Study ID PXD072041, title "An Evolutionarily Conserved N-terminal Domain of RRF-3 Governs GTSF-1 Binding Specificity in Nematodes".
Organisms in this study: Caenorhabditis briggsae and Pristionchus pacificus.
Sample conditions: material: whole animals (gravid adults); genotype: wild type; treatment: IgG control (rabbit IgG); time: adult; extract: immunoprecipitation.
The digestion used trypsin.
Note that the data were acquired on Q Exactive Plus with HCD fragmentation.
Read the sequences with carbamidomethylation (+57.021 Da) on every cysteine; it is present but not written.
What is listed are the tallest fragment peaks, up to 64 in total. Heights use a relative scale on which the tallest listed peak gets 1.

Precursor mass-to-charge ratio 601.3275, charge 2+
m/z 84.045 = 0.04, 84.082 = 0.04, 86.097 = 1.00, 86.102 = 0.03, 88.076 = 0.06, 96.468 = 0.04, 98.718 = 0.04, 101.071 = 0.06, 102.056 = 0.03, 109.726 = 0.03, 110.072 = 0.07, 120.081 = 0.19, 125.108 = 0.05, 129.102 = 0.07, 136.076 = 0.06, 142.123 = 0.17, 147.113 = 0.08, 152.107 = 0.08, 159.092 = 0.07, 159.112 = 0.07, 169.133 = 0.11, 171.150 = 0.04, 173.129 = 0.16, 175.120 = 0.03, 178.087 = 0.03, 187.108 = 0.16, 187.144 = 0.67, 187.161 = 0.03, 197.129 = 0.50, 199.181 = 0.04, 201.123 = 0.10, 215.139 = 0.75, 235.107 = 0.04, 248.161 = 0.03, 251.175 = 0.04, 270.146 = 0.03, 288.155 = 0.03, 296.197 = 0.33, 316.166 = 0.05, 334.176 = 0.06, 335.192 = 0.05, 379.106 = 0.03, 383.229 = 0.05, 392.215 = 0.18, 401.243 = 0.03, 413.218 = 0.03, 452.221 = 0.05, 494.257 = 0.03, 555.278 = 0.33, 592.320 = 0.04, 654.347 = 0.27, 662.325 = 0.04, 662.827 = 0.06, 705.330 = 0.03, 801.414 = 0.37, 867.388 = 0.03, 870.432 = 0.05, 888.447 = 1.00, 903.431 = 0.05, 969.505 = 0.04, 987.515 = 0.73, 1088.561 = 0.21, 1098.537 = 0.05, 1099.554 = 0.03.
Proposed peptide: LTVSFVYGSTK
Confidence in the match: 0.99
Mods: none; Chemical formula: C56H88N12O17; Theoretical neutral mass: 1200.6390 Da; Error: +1.2 ppm; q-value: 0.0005; From protein: Acetyl-CoA deacylase (WBGene00114723, A0A2A6B447); Species: Pristionchus pacificus
Fragment annotation:
m/z 84.045 = 0.04 [?], 84.082 = 0.04 [K-NH3 immonium], 86.097 = 1.00 [L/I immonium], 86.102 = 0.03 [?], 88.076 = 0.06 [?], 96.468 = 0.04 [?], 98.718 = 0.04 [?], 101.071 = 0.06 [?], 102.056 = 0.03 [?], 109.726 = 0.03 [?], 110.072 = 0.07 [?], 120.081 = 0.19 [F immonium], 125.108 = 0.05 [?], 129.102 = 0.07 [y1-H2O], 136.076 = 0.06 [Y immonium], 142.123 = 0.17 [?], 147.113 = 0.08 [y1], 152.107 = 0.08 [?], 159.092 = 0.07 [?], 159.112 = 0.07 [int. VS-CO], 169.133 = 0.11 [?], 171.150 = 0.04 [?], 173.129 = 0.16 [int. TV-CO], 175.120 = 0.03 [?], 178.087 = 0.03 [?], 187.108 = 0.16 [int. VS], 187.144 = 0.67 [a2], 187.161 = 0.03 [?], 197.129 = 0.50 [b2-H2O], 199.181 = 0.04 [?], 201.123 = 0.10 [int. TV], 215.139 = 0.75 [b2], 235.107 = 0.04 [int. SF], 248.161 = 0.03 [y2], 251.175 = 0.04 [?], 270.146 = 0.03 [int. TVS-H2O], 288.155 = 0.03 [int. TVS], 296.197 = 0.33 [b3-H2O], 316.166 = 0.05 [int. VSF-H2O], 334.176 = 0.06 [int. VSF], 335.192 = 0.05 [y3], 379.106 = 0.03 [?], 383.229 = 0.05 [b4-H2O], 392.215 = 0.18 [y4], 401.243 = 0.03 [b4], 413.218 = 0.03 [?], 452.221 = 0.05 [?], 494.257 = 0.03 [y9 2+], 555.278 = 0.33 [y5], 592.320 = 0.04 [prec-H2O 2+], 654.347 = 0.27 [y6], 662.325 = 0.04 [?], 662.827 = 0.06 [?], 705.330 = 0.03 [?], 801.414 = 0.37 [y7], 867.388 = 0.03 [?], 870.432 = 0.05 [y8-H2O], 888.447 = 1.00 [y8], 903.431 = 0.05 [?], 969.505 = 0.04 [y9-H2O], 987.515 = 0.73 [y9], 1088.561 = 0.21 [y10], 1098.537 = 0.05 [?], 1099.554 = 0.03 [?].